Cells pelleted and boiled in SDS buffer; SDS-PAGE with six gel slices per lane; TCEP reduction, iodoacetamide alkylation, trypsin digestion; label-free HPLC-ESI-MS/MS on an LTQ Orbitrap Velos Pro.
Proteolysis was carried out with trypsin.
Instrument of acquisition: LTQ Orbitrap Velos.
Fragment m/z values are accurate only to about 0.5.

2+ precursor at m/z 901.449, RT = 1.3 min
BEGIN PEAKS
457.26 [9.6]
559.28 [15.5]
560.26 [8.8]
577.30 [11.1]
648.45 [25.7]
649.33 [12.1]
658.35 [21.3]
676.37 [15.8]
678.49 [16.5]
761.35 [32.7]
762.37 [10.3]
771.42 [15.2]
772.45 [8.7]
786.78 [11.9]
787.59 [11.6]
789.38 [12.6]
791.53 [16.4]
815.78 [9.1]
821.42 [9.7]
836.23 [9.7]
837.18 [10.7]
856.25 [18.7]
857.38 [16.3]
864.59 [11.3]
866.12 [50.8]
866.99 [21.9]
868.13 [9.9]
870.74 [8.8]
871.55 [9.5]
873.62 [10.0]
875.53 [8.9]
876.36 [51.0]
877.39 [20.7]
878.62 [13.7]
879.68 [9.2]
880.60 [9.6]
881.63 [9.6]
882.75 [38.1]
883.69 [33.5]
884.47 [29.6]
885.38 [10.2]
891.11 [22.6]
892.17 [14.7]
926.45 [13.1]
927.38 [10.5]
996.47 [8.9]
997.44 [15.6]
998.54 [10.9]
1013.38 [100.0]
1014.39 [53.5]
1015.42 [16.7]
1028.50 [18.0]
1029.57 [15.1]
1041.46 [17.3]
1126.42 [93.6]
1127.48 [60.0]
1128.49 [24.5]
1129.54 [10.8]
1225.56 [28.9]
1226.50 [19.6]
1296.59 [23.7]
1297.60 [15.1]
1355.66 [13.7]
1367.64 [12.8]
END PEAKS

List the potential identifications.
GYTLAAVLHDLNQAC[Carbamidomethyl]R, confident, 99%

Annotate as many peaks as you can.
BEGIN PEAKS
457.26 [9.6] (?)
559.28 [15.5] (b6-H2O)
560.26 [8.8] (?)
577.30 [11.1] (b6)
648.45 [25.7] (?)
649.33 [12.1] (?)
658.35 [21.3] (b7-H2O)
676.37 [15.8] (b7)
678.49 [16.5] (?)
761.35 [32.7] (y6)
762.37 [10.3] (y6 isotope)
771.42 [15.2] (b8-H2O)
772.45 [8.7] (b8-H2O isotope)
786.78 [11.9] (?)
787.59 [11.6] (?)
789.38 [12.6] (b8)
791.53 [16.4] (y14++)
815.78 [9.1] (?)
821.42 [9.7] (?)
836.23 [9.7] (?)
837.18 [10.7] (?)
856.25 [18.7] (?)
857.38 [16.3] (?)
864.59 [11.3] (?)
866.12 [50.8] (?)
866.99 [21.9] (?)
868.13 [9.9] (?)
870.74 [8.8] (?)
871.55 [9.5] (?)
873.62 [10.0] (?)
875.53 [8.9] (?)
876.36 [51.0] (y7)
877.39 [20.7] (y7 isotope)
878.62 [13.7] (?)
879.68 [9.2] (?)
880.60 [9.6] (?)
881.63 [9.6] (?)
882.75 [38.1] (?)
883.69 [33.5] (?)
884.47 [29.6] (?)
885.38 [10.2] (?)
891.11 [22.6] (?)
892.17 [14.7] (?)
926.45 [13.1] (b9)
927.38 [10.5] (?)
996.47 [8.9] (?)
997.44 [15.6] (?)
998.54 [10.9] (?)
1013.38 [100.0] (y8)
1014.39 [53.5] (y8 isotope)
1015.42 [16.7] (?)
1028.50 [18.0] (?)
1029.57 [15.1] (?)
1041.46 [17.3] (b10)
1126.42 [93.6] (y9)
1127.48 [60.0] (y9 isotope)
1128.49 [24.5] (?)
1129.54 [10.8] (?)
1225.56 [28.9] (y10)
1226.50 [19.6] (y10 isotope)
1296.59 [23.7] (y11)
1297.60 [15.1] (y11 isotope)
1355.66 [13.7] (?)
1367.64 [12.8] (y12)
END PEAKS

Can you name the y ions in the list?
y6, y7, y8, y9, y10, y11, y12 and y14.

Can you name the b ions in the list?
b6, b7, b8, b9 and b10.

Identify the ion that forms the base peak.
What appears at m/z 1013.38 is y8, namely the last 8 residues (HDLNQACR), charge 1+.

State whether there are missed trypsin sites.
It has none.